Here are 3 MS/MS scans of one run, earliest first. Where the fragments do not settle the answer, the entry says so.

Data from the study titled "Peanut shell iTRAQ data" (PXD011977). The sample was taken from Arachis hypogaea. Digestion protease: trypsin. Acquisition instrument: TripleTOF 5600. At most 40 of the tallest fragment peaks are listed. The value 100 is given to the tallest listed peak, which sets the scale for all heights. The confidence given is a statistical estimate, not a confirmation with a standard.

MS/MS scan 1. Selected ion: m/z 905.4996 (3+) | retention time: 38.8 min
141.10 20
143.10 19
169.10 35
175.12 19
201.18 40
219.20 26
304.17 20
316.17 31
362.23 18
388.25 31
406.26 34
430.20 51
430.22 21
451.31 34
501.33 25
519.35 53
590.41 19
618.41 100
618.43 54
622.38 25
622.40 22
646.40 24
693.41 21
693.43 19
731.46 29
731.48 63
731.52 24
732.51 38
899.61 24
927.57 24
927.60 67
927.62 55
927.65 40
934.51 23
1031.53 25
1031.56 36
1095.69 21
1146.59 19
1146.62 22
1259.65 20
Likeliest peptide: (+304.21)-TLVLPVPAFNVIN(+0.98)GGSHAGNK(+304.21) 0.98
Formula: C109[13C]14H200N32[15N]2O34
Calculated monoisotopic mass: 2713.5377 Da
Order taken from the database: P5-V6, P7-A8, F9-V11, G14-H17, G19-K21
Marked peaks:
mz,ion
316.17,internal-PAF
406.26,b(1)
501.33,b(2)-18
519.35,b(2)
590.41,a(3)
618.41,b(3)
622.38,y(3)
693.43,y(4)
731.48,b(4)
927.62,b(6)
1031.56,y(8)
1095.69,b(8)
1146.59,y(9)
1146.62,y(20)-17^2
1259.65,y(10)

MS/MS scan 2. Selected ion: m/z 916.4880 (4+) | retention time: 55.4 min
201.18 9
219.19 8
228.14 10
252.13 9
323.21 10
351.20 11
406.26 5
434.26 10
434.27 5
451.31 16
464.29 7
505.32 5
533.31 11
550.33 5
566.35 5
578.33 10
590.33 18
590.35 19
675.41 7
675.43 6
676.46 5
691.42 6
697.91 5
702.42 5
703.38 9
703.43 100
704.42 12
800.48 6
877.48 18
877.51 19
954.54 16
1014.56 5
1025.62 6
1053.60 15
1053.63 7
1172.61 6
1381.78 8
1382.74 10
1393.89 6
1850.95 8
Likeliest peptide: (+304.21)-EVGLPPGVLN(+0.98)ILTGFGPDAGAPLASHPDVDK(+304.21) 0.50; else (+304.21)-EVGLPPGVLNILTGFGPDAGAPLASHPDVDK(+304.21) picked at isotope +1 0.40
Marked peaks under the best match:
mz,ion
252.13,internal-PPG
351.20,internal-PPGV
406.26,a(1)
434.26,b(1)
451.31,y(1)
566.35,y(2)
590.35,b(3)
675.43,a(4)
703.43,b(4)
800.48,b(5)
877.51,y(5)
954.54,b(7)
1014.56,y(6)
1053.63,b(8)
1172.61,y(8)
1382.74,y(10)
1850.95,y(16)

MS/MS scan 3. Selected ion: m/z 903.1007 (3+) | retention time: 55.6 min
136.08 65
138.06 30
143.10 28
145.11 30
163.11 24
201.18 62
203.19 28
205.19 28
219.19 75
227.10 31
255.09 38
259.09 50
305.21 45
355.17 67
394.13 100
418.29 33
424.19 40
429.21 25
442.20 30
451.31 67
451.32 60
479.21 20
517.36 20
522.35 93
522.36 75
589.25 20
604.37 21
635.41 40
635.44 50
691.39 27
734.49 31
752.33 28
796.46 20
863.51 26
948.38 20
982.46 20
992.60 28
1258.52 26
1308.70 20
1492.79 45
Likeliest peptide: YDDLPEQSFYMVGGIEEVIAK(+304.21) 0.90
Formula: C116[13C]7H187N26[15N]O39S
Calculated monoisotopic mass: 2706.3405 Da
Order taken from the database: Y1-D3, L4-S8, F9-Y10, M11-I15, E16-V18
Marked peaks:
mz,ion
136.08,imm. Y
305.21,cleaved tag
394.13,b(3)
442.20,internal-PEQS
451.32,y(1)
522.36,y(2)
635.44,y(3)
752.33,internal-PEQSFY
948.38,b(8)
992.60,y(6)
1258.52,b(10)